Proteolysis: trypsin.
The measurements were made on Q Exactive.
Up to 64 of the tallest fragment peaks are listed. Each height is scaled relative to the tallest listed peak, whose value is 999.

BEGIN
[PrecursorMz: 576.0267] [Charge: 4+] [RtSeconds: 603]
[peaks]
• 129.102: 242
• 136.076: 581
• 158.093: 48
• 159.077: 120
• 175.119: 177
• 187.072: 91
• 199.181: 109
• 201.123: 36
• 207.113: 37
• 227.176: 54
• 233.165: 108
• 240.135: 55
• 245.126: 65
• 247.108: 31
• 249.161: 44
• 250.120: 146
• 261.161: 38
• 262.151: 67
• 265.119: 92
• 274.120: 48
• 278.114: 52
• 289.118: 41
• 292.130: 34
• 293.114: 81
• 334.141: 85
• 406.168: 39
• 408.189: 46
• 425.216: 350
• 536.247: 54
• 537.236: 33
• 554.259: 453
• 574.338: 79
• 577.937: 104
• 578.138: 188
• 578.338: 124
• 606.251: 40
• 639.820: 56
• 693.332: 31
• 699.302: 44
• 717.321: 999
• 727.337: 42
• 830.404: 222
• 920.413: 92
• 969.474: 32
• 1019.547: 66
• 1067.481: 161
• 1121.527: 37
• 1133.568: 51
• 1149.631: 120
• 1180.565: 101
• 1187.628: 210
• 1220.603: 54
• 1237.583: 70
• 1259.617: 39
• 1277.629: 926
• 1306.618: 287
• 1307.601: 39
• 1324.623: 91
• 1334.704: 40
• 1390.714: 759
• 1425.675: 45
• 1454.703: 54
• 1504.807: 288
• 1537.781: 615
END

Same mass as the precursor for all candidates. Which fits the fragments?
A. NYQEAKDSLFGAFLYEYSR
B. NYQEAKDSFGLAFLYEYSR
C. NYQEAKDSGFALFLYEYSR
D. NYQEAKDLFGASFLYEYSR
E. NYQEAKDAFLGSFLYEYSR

E (NYQEAKDAFLGSFLYEYSR). The b and y ions that match come to 10 for A, 10 for B, 10 for C, 11 for D and 15 for E.

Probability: 99%
Fragment assignments:
immonium Y	136.076
y1-NH3	158.093
DA-CO internal	159.077
y1	175.119
DA internal	187.072
FL-CO internal	233.165
y2-NH3	245.126
a2	250.120
FL internal	261.161
y2	262.151
YE-CO internal	265.119
b2	278.114
YQ internal	292.130
YE internal	293.114
DAF internal	334.141
b3	406.168
y3-NH3	408.189
y3	425.216
y4-H2O	536.247
y4-NH3	537.236
y4	554.259
b5	606.251
y5	717.321
b13-H2O(2+)	727.337
y6	830.404
b8	920.413
b9	1067.481
y9	1121.527
b10	1180.565
b11	1237.583
b12-H2O	1306.618
b12-NH3	1307.601
b12	1324.623